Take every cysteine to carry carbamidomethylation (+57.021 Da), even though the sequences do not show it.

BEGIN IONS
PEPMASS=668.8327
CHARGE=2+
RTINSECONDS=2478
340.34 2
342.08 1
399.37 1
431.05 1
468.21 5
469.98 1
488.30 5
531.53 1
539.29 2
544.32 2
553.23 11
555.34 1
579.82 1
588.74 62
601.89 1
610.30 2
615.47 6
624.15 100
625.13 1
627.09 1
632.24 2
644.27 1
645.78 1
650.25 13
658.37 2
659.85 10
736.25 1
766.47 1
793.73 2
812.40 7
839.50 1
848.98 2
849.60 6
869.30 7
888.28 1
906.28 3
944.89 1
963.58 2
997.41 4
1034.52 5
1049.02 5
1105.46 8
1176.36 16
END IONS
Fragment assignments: 1176.36 (b15) | 659.85 (precursor-H2O++) | 1105.46 (b14) | 869.30 (y12) | 812.40 (y11) | 849.60 (b10) | 468.21 (b5) | 488.30 (y7) | 1034.52 (b13) | 997.41 (y13) | 906.28 (b11) | 658.37 (y9) | 963.58 (b12)
Candidate sequences:
* GPGQQGPGGLGGAAAAA: secure
Modifications: none
Elemental formula: C55H89N19O20
Termini: one end was not made by the enzyme
Stretches of unproven order: G1-Q4, P7-G8, G9-L10

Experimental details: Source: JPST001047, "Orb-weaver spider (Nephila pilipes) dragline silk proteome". The sample was taken from Nephila pilipes. Conditions of this sample: material: dragline silk. Proteins were digested with trypsin. Spectra from LTQ Orbitrap. Fragments were measured at unit resolution, so match them within 0.5 m/z.